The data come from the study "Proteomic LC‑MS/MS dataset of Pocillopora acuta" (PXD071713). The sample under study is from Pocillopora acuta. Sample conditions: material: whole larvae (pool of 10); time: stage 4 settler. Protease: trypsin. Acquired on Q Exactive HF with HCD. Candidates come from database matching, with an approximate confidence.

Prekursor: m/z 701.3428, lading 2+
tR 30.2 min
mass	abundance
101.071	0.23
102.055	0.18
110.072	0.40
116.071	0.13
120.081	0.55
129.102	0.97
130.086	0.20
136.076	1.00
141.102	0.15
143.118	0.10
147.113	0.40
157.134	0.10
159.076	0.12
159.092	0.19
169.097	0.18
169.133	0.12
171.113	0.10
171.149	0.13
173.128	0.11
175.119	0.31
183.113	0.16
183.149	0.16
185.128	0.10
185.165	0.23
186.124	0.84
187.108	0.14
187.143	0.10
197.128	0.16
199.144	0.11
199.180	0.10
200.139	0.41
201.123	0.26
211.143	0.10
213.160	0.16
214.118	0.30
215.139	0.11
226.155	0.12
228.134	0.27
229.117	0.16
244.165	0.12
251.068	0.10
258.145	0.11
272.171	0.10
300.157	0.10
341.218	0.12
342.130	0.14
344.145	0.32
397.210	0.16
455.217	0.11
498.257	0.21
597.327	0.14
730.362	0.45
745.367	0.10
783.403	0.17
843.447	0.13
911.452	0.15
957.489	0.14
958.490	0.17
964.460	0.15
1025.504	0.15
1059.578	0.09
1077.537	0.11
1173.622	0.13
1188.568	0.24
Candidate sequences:
1. NVYNQWVTSYK | almost certain, 99%
Calculated mass: 1400.6725 Da; Precursor mass error: -1.0 ppm; Bonds covered: 7 of 10; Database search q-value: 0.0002; Protein: F5/8 type C domain-containing protein (pdam_00005599, A0A3M6TKE2); Measured neutral mass: 1400.671 Da
Matched peaks:
imm(Y)	136.08
y1-H2O	129.10
a2	186.12
y1	147.11
b2	214.12
y9	1188.57
imm(Q)	101.07
y4	498.26
y1-NH3	130.09
imm(W)	159.09
y6	783.40
y3	397.21
y8	1025.50
y5	597.33